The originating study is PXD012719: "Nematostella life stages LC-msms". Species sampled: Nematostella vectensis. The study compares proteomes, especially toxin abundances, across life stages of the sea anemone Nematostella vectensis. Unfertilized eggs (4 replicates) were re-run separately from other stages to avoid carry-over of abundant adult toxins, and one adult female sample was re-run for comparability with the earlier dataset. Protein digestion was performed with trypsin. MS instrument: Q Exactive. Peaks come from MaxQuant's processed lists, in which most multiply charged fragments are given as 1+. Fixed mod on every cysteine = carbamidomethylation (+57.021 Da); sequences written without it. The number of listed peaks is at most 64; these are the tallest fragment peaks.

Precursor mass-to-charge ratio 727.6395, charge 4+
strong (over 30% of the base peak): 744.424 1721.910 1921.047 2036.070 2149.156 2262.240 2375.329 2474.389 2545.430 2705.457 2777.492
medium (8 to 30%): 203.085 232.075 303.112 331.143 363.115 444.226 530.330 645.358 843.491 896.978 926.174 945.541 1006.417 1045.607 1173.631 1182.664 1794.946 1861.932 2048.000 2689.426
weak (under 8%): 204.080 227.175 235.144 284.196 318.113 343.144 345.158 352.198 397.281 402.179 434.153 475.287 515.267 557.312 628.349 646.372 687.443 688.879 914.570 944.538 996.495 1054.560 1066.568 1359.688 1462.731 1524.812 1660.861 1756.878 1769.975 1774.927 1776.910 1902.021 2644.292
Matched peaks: -
Top hit: no reliable match